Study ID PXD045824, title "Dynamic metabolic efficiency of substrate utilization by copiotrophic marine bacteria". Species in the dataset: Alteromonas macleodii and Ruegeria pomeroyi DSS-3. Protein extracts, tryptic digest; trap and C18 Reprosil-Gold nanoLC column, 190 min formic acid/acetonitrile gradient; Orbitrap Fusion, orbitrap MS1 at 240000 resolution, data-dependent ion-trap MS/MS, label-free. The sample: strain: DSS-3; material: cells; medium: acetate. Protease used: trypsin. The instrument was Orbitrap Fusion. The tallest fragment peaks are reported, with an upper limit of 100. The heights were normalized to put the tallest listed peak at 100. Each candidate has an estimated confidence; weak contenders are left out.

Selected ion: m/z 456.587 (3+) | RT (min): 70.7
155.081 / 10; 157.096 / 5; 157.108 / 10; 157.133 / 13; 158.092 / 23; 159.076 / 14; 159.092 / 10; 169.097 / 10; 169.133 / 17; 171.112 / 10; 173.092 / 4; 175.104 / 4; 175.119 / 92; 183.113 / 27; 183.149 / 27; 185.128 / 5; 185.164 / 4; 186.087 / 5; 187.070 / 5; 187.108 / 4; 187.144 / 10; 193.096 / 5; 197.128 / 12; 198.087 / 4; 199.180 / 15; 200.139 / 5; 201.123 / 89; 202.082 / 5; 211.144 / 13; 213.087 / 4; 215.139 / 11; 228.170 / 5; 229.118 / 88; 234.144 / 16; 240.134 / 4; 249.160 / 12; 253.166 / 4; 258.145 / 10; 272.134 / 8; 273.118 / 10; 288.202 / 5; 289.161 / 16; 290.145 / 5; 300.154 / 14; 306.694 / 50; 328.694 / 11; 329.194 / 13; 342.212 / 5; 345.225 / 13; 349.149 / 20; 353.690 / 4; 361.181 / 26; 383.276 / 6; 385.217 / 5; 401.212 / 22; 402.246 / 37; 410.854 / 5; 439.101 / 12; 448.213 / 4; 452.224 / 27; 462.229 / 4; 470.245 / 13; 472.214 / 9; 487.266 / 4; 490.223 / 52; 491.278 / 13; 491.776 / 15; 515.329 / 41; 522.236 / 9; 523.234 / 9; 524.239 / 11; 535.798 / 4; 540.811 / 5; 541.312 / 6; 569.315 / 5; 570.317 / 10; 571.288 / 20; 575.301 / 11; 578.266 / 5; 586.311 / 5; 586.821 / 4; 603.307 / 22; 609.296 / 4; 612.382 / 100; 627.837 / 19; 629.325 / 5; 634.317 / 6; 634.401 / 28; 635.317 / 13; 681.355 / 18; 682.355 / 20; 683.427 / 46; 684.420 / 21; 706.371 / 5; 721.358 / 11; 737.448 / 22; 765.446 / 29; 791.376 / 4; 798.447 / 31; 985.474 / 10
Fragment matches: 175.119: y1 +R, 290.145: y2 +D, 361.181: y3 +A, 490.223: y4 +E, 603.307: y5 +I, 791.376: y7 +GM, 985.474: y9 +PP, 571.288: y10(2+) +R, 627.837: y11(2+) +I, 383.276: b3 +LIR, 634.401: b6 +PPG, 765.446: b7 +M, 157.108: y1-H2O, 158.092: y1-NH3, 272.134: y2-H2O, 273.118: y2-NH3, 472.214: y4-H2O, 199.180: a2, 737.448: a7
Sequences that fit:
1) LIRPPGMIEADR	99%
Calculated monoisotopic mass: 1366.7391 Da
Share of listed intensity explained: 26%
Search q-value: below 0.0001
Protein: Peptide/opine/nickel uptake family ABC transporter, ATP-binding protein (SPO1546, Q5LT68)
Location: 55-66
Observed mass: 1366.739 Da
Order taken from the database: none
Likely co-fragmented peptide: LDAPILNR/2 at m/z 456.27, with 229.118: b2, 289.161: y2, 300.154: b3, 402.246: y3, 515.329: y4, 612.382: y5, 798.447: y7